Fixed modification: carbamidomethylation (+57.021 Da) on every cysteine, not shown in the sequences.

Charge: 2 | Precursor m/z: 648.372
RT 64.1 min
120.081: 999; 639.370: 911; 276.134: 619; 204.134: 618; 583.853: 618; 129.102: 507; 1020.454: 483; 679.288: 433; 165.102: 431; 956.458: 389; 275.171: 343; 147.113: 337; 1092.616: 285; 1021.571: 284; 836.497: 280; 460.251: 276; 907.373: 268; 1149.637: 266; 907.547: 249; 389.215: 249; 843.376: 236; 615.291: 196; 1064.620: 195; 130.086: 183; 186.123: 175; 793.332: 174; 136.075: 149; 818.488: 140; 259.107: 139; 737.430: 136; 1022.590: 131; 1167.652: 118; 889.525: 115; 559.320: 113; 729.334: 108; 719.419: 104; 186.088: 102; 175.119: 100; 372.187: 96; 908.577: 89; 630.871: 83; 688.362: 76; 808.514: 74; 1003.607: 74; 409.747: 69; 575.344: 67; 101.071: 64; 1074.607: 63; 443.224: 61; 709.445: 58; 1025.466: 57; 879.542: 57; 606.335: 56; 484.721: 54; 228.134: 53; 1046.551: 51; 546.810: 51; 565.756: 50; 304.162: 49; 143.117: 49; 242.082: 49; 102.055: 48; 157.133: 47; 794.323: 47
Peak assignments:
  147.113 y1
  204.134 y2
  275.171 y3
  389.215 y4
  460.251 y5
  559.320 y6
  583.853 y11^2
  737.430 b6
  836.497 b7
  1021.571 b9
  1092.616 b10
  546.810 b10^2
  1149.637 b11
  129.102 y1-H2O
  130.086 y1-NH3
  186.123 y2-H2O
  372.187 y4-NH3
  443.224 y5-NH3
  575.344 y11-NH3^2
  606.335 b5-H2O
  719.419 b6-H2O
  818.488 b7-H2O
  409.747 b7-H2O^2
  889.525 b8-H2O
  1074.607 b10-H2O
  102.055 a1
  1064.620 a10
  639.370 precursor-H2O^2
  186.088 internal-AN
  101.071 imm. Q
Possible identities:
* EPLRQIVANAGK	almost certain, 99%
Mods: none
Calculated mass: 1294.7357 Da
Intensity explained: 52%
Cleavages seen: 7 of 11
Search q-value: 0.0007
Precursor neutral mass: 1294.729 Da
Cleavage: one end was not made by the enzyme
Residues the ladder does not order: P2-I6

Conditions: Protease used: trypsin. Data were collected with HCD fragmentation on Orbitrap Exploris 480.